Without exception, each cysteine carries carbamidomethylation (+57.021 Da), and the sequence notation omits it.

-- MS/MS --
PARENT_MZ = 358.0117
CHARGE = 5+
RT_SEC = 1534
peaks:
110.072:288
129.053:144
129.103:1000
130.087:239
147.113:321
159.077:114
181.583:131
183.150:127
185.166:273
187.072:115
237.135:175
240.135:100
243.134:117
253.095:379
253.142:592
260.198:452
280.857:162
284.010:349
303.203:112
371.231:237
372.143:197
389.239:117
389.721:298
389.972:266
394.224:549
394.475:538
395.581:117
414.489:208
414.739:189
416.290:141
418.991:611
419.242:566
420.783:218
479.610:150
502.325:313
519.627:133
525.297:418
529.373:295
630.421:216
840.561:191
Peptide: IVHDHSEKPLKIELK
Match confidence: 99%
Formula: C81H136N22O23; Calculated mass: 1785.0149 Da; Mass error: +4.0 ppm; Share of listed intensity explained: 42%; Backbone bonds with an ion: 9 of 14; Order taken from the database: I1-V2, D4-H5, S6-K8, P9-L10
Labelled peaks: y1+ = 147.11; y2+ = 260.20; y3+ = 389.24; y4+ = 502.33; y5+ = 630.42; y7+ = 840.56; y7++ = 420.78; y7+++ = 280.86; y10+++ = 395.58; y12+++ = 479.61; y13+++ = 525.30; y1-H2O+ = 129.10; y1-NH3+ = 130.09; y3-H2O+ = 371.23; a2+ = 185.17; imm(H) = 110.07

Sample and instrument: Material from Homo sapiens was analysed. The digest was prepared with trypsin. Fragmentation technique: HCD.